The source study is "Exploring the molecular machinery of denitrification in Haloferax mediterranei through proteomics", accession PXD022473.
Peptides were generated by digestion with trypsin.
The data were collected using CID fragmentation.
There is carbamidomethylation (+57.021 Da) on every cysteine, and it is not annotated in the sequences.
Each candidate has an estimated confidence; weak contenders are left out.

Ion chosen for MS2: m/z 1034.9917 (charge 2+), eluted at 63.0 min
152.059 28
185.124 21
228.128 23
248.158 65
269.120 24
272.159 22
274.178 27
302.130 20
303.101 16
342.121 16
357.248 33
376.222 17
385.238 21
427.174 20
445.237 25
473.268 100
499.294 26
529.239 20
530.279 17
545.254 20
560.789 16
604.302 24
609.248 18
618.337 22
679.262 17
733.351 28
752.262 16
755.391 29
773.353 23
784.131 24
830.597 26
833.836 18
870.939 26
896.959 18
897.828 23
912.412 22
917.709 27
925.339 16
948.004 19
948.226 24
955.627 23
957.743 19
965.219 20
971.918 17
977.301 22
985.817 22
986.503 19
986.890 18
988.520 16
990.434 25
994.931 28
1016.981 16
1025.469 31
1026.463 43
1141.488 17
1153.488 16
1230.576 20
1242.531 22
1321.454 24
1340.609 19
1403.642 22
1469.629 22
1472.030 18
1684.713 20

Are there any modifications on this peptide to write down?
No modification to report.

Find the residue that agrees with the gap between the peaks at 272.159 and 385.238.
The spacing comes out at 113.079. That corresponds to leucine or isoleucine (L/I), residue mass 113.084.

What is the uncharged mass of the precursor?
The expression (m/z − 1.00728) × 2 evaluates to 2067.969 Da.

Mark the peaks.
248.158,y2 +TK
376.222,y3 +Q
473.268,y4 +P
604.302,y5 +M
733.351,y6 +E
1025.469,y8 +EY
1340.609,y11 +VTD
1469.629,y12 +E
1684.713,y14 +NT
272.159,b3 +LSA
385.238,b4 +L
499.294,b5 +N
357.248,a4
1026.463,p-NH3++

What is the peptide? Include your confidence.
LSALNTEVTDEYEMPQTK
Confidence in the match: 99%
Other candidates: -

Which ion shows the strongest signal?
m/z 473.268 is y4: the last 4 residues (PQTK), charge 1+.